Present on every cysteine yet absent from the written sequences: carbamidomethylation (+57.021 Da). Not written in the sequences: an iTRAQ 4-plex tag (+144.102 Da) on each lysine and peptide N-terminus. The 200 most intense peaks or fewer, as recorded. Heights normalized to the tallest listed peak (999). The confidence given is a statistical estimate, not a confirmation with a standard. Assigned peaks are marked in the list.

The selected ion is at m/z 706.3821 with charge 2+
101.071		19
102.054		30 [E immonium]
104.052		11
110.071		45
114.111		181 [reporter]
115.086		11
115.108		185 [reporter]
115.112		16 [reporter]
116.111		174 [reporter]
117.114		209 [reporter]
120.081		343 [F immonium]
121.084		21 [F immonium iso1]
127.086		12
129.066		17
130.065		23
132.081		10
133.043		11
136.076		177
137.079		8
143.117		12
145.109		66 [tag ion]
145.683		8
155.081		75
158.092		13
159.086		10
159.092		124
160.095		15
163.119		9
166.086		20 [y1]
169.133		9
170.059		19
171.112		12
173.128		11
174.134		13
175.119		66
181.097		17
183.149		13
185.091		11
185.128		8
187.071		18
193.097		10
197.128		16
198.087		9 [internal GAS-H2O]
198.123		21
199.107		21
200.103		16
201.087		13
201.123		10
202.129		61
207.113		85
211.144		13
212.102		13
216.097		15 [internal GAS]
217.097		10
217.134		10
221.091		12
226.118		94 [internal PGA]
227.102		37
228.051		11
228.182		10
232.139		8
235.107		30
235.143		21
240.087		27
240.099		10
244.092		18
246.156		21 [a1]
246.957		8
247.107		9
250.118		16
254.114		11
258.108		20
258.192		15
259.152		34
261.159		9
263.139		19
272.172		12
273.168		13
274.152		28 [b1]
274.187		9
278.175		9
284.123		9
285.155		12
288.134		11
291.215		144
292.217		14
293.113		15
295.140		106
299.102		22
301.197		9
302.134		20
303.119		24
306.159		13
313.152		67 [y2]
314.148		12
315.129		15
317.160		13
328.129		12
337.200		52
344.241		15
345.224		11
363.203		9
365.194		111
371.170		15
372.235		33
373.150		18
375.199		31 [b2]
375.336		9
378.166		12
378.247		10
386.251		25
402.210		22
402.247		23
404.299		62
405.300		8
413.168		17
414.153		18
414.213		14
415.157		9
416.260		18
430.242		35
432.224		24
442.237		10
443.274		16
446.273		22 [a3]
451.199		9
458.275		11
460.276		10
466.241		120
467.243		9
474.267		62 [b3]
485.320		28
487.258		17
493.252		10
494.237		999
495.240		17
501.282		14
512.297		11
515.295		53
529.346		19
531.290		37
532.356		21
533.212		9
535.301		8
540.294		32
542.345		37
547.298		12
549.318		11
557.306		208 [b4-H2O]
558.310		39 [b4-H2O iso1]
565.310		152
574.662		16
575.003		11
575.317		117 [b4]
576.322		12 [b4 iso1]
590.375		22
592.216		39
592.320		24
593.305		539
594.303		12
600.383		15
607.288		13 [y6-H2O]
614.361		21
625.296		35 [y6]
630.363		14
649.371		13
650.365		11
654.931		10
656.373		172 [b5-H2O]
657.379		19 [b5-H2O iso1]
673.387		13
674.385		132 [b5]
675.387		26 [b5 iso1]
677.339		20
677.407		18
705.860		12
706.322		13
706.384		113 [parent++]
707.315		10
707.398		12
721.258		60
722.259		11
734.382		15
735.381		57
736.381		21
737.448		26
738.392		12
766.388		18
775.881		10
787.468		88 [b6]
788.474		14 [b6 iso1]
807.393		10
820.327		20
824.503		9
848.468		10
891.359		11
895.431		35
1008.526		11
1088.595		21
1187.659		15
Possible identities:
1. ETVTVLPGASFF: 99%
Molecular formula: C64[13C]3H102N13[15N]O19; Calculated mass: 1410.7517 Da; Precursor mass error: -1.4 ppm; From protein: Succinyl-CoA:3-ketoacid coenzyme A transferase 1, mitochondrial (Oxct1, Q9D0K2); Taxon: Mus musculus; Termini: one end was not made by the enzyme; Residues whose order the peaks leave open: P7-S10

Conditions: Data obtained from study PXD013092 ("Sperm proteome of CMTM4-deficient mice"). Material from Mus musculus was analysed. Conditions of this sample: material: sperm; itraq mix: Cmtm4 knockout and wild type. Digestion protease: trypsin. The instrument used was Q Exactive.